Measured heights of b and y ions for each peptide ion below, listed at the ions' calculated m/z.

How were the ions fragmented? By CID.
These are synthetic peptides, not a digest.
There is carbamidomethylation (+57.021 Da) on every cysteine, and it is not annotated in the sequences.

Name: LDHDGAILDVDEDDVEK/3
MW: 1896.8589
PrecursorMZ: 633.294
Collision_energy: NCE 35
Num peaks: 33
229.118 20 b2
245.629 20 y4++
276.155 30 y2
361.677 30 b7++
375.224 30 y3
418.219 100 b8++
425.177 40 y7++
474.711 220 y8++
475.733 350 b9++
490.251 40 y4
525.267 549 b10++
532.225 140 y9++
538.226 10 b5
582.780 240 b11++
588.767 270 y10++
605.278 210 y5
609.263 60 b6
645.309 40 y11++
647.302 60 b12++
704.815 70 b13++
709.338 10 y13++
722.347 360 b7
734.320 280 y6
762.328 80 b14++
811.863 110 b15++
835.431 200 b8
849.347 999 y7
876.384 230 b16++
948.416 150 y8
950.458 270 b9
1049.526 40 b10
1063.443 200 y9
1176.527 20 y10

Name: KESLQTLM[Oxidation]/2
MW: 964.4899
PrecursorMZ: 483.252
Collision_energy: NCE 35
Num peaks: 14
166.053 390 y1
258.145 40 b2
279.137 130 y2
293.663 10 b5++
345.177 40 b3
380.185 360 y3
400.729 30 b7++
458.261 200 b4
508.244 220 y4
586.320 450 b5
621.328 60 y5
687.367 150 b6
708.360 60 y6
800.451 999 b7

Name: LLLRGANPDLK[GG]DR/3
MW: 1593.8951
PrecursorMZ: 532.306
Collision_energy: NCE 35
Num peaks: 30
175.119 90 y1
227.175 130 b2
248.684 10 b4++
266.646 20 y3++
290.146 110 y2
312.713 10 b6++
323.188 80 y4++
340.259 20 b3
369.735 70 b7++
380.701 10 y5++
418.261 50 b8++
429.227 999 y6++
475.775 460 b9++
486.249 50 y7++
496.361 70 b4
521.767 60 y8++
550.278 20 y9++
553.382 20 b5
624.419 110 b6
628.329 90 y10++
645.368 350 y4
653.385 70 b11++
684.871 599 y11++
710.899 100 b12++
738.462 569 b7
741.413 120 y12++
760.395 40 y5
857.448 110 y6
950.542 90 b9
1063.626 10 b10

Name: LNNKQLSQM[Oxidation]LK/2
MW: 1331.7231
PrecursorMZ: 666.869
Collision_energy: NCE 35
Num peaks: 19
228.134 118 b2
342.177 118 b3
407.232 118 y3
470.272 176 b4
496.284 59 y8++
535.291 235 y4
553.305 470 y9++
593.816 118 b10++
598.331 529 b5
610.327 353 y10++
622.323 999 y5
711.415 294 b6
735.407 764 y6
798.447 176 b7
863.466 764 y7
926.505 118 b8
991.560 235 y8
1105.603 59 y9
1186.625 118 b10

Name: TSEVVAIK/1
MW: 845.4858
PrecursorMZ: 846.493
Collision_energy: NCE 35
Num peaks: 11
260.197 32 y2
318.130 84 b3
331.234 358 y3
417.198 263 b4
430.302 315 y4
516.266 189 b5
529.371 315 y5
587.304 999 b6
658.413 95 y6
700.388 526 b7
745.445 32 y7

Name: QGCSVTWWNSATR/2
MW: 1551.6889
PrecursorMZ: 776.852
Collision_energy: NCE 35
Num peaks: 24
276.167 71 y2
346.118 48 b3
347.204 59 y3
433.150 24 b4
434.236 155 y4
532.218 71 b5
548.279 428 y5
560.780 12 y9++
604.296 12 y10++
633.266 36 b6
684.312 107 y11++
712.822 83 y12++
734.358 749 y6
819.345 59 b7
920.437 500 y7
1005.425 59 b8
1021.485 999 y8
1119.468 36 b9
1120.553 95 y9
1207.585 107 y10
1277.537 24 b11
1367.616 36 y11
1378.584 59 b12
1424.638 24 y12

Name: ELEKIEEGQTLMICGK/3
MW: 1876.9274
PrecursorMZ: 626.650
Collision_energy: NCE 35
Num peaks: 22
361.190 75 y6++
364.165 100 y3
411.714 50 y7++
475.744 25 y8++
477.249 275 y4
504.254 50 y9++
528.764 75 b9++
568.776 50 y10++
579.288 175 b10++
608.289 999 y5
613.356 125 b5
635.830 75 b11++
701.350 150 b12++
721.374 200 y6
753.886 25 y13++
757.892 50 b13++
818.408 100 y14++
822.421 200 y7
837.907 50 b14++
866.418 25 b15++
871.441 50 b7
874.950 25 y15++

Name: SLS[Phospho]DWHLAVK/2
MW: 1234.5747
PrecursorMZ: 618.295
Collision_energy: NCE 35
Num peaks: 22
201.123 140 b2
246.181 110 y2
317.218 270 y3
368.122 60 b3
377.224 50 y6++
430.302 360 y4
434.737 70 y7++
460.189 70 b7++
483.149 140 b4
495.708 60 b8++
518.237 999 y8++
545.242 60 b9++
567.361 320 y5
574.779 130 y9++
669.228 40 b5
753.441 390 y6
806.287 150 b6
868.468 480 y7
919.371 140 b7
990.408 140 b8
1035.466 150 y8
1089.476 250 b9